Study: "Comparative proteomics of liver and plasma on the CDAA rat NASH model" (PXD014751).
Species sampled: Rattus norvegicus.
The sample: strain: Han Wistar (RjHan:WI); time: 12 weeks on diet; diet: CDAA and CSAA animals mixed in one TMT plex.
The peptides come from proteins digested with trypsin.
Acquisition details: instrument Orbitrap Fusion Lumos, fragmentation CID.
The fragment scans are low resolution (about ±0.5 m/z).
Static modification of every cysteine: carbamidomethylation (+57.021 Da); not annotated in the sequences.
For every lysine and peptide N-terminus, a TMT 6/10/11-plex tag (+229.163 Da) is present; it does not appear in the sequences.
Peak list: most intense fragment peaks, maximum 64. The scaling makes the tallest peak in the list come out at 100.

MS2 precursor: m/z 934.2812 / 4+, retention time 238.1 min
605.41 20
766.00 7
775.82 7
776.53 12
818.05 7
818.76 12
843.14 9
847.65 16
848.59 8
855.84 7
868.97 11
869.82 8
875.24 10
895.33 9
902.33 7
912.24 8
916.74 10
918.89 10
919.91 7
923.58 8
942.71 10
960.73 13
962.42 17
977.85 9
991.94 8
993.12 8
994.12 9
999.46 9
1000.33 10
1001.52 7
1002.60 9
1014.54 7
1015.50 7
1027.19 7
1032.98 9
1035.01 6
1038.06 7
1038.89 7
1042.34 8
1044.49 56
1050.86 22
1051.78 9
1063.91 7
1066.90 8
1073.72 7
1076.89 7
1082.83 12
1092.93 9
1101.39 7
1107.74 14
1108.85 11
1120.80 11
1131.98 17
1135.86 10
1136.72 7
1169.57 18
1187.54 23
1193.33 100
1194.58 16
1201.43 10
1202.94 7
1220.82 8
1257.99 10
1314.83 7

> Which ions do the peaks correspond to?
1050.86 → b13 2+
605.41 → b3
847.65 → y3
1107.74 → y5
960.73 → y4
1108.85 → y5 iso1
868.97 → b10 2+
1257.99 → b17 2+
942.71 → b11 2+ or y4-H2O
1201.43 → b16 2+
1092.93 → y14 2+
1220.82 → y6
848.59 → y3 iso1
1202.94 → y6-H2O
818.05 → y10 2+

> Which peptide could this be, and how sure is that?
LFDSICNNKWFTDTSIILFLNKK (very high)

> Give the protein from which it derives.
Guanine nucleotide-binding protein G(i) subunit alpha-3 (Gnai3, P08753), residues 249 to 271 (other genes whose proteins hold it: 4).

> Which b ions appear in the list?
b3, b10, b13, b16 and b17.

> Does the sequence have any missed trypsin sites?
The peptide has 2, after K9 and K22.